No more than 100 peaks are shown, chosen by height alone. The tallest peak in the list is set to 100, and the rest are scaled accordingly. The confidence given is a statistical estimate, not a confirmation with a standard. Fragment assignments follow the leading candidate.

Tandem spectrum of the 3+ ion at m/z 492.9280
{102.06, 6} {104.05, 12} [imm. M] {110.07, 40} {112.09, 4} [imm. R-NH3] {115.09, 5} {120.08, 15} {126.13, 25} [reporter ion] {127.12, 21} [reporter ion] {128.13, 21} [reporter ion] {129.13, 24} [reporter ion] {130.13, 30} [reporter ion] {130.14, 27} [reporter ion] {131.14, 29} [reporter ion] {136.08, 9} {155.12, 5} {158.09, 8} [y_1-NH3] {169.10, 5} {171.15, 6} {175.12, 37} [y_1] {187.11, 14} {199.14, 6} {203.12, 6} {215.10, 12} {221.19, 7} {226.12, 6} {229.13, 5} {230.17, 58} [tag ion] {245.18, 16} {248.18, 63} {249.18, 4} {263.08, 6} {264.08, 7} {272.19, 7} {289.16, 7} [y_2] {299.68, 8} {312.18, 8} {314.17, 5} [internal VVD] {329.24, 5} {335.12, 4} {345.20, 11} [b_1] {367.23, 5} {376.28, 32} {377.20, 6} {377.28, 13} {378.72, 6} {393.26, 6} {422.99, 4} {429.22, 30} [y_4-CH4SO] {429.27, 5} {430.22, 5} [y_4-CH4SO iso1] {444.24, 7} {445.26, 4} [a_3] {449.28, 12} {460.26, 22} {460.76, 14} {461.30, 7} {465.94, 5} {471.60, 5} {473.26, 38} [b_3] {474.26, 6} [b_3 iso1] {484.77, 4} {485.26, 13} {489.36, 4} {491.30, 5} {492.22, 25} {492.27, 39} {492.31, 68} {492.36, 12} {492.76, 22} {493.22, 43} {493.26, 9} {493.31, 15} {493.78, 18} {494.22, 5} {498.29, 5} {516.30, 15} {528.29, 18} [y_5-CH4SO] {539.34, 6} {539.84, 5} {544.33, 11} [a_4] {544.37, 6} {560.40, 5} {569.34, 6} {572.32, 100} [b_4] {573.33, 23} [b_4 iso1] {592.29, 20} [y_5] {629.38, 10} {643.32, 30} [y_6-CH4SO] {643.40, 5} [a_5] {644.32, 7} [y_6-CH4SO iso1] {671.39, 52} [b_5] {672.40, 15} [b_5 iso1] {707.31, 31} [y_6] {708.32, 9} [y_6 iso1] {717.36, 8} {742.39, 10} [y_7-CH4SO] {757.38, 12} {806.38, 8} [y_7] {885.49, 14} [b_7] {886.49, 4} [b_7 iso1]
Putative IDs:
* [TMT6plex]-DGAVVVDVGM[Oxidation]NR [high, 99%]
Mods: a TMT 6/10/11-plex tag on the N-terminus and oxidation on M10
Calculated monoisotopic mass: 1475.7605 Da
Mass error: +1.1 ppm
Cleavages seen: 8 of 11
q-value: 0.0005
Source protein: Bifunctional protein FolD (folD, A0ABX6NIS6)
Position in protein: 225-236
Precursor neutral mass: 1475.762 Da

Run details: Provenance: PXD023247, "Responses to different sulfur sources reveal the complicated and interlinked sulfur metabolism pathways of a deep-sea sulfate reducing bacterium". Sample from Oceanidesulfovibrio marinus. Sample details: run type: fraction series; strain: CS1; material: cells. The peptides result from digestion with trypsin. MS instrument: Q Exactive Plus | fragmentation: HCD.